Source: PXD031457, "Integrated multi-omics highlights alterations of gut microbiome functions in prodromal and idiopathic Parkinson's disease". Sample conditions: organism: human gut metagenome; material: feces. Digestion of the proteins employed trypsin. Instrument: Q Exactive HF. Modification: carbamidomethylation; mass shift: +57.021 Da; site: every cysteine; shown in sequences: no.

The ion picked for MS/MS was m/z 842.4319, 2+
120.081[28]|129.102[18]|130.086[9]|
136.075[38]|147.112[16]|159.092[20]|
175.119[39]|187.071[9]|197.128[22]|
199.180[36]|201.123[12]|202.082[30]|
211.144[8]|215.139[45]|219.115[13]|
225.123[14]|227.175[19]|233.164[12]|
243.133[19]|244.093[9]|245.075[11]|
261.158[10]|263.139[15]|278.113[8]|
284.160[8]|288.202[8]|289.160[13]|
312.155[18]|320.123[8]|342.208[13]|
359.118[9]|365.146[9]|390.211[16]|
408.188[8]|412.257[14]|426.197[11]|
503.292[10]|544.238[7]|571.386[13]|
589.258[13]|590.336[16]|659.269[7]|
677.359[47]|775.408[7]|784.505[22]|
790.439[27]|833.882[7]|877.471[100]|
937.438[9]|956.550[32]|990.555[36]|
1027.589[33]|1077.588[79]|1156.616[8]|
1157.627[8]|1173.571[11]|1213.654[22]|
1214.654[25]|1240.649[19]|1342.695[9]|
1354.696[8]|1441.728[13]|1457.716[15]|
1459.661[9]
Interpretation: ELSNYSISLSSLTGGR
How sure: 0.99
Elemental formula: C71H118N20O27; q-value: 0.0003; Measured neutral mass: 1682.849 Da
Interpreted peaks: 877.471 (y9+), 1077.588 (y11+), 677.359 (y7+), 215.139 (a2+), 175.119 (y1+), 136.075 (imm. Y), 990.555 (y10+), 202.082 (int SN), 790.439 (y8+), 1240.649 (y12+), 243.133 (b2+), 312.155 (b3-H2O+), 390.211 (y4+), 225.123 (b2-H2O+), 589.258 (b5-H2O+), 1441.728 (y14+), 289.160 (y3+), 201.123 (int LS), 426.197 (b4-H2O+), 503.292 (y5+), 365.146 (int SNY), 1354.696 (y13+), 278.113 (int NY)